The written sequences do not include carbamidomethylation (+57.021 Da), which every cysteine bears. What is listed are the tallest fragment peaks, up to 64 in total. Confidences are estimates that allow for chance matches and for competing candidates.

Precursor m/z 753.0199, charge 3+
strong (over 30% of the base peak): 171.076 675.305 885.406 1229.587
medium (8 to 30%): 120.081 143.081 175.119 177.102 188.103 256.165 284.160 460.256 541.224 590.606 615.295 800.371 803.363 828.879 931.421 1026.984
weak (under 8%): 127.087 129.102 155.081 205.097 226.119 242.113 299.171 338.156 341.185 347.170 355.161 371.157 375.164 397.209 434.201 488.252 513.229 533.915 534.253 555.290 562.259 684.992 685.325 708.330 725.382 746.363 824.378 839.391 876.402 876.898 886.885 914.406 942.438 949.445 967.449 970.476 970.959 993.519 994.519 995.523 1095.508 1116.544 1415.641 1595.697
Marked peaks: 885.406 -> y(19)++, 171.076 -> internal P(ox)G, 675.305 -> y(7), 1229.587 -> y(13), 177.102 -> a(2), 284.160 -> internal P(ox)GL, 803.363 -> y(9), 541.224 -> internal P(ox)GPSGE, 460.256 -> a(5), 120.081 -> F immonium, 800.371 -> y(17)++, 615.295 -> y(13)++, 175.119 -> y(1), 828.879 -> y(18)++, 931.421 -> y(10), 143.081 -> internal P(ox)G-CO, 1026.984 -> y(22)++, 876.898 -> y(19)-H2O++ isotope, 685.325 -> y(22)+++ isotope, 338.156 -> y(7)++, 488.252 -> b(5), 127.087 -> internal GP-CO, 684.992 -> y(22)+++, 299.171 -> internal P(ox)GK, 876.402 -> y(19)-H2O++, 205.097 -> b(2), 371.157 -> internal PSGE, 839.391 -> b(18)-H2O++, 555.290 -> internal P(ox)GKQGA, 375.164 -> b(4), 155.081 -> internal GP, 914.406 -> y(10)-NH3, 341.185 -> internal GLP(ox)G, 242.113 -> internal GPS, 708.330 -> y(15)++, 1415.641 -> y(15), 355.161 -> internal P(ox)GPS, 434.201 -> y(4), 397.209 -> internal P(ox)GLP(ox), 1116.544 -> y(12), 562.259 -> y(6), 347.170 -> y(3)
ID: GFP(ox)GLP(ox)GPSGEP(ox)GKQGAP(ox)GASGDR
Estimated confidence: 75%

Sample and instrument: Sampled organism(s): Homo sapiens. FFPE sections lysed in SDS/TEAB, sonicated, S-Trap trypsin digestion, R3 desalting; nanoLC (UltiMate 3000) on Q Exactive HF Orbitrap, DDA, label-free. Sample details: material: intervertebral disc; clinical group: degenerative disc disease. enzyme=trypsin. MS instrument: Q Exactive HF | fragmentation: HCD.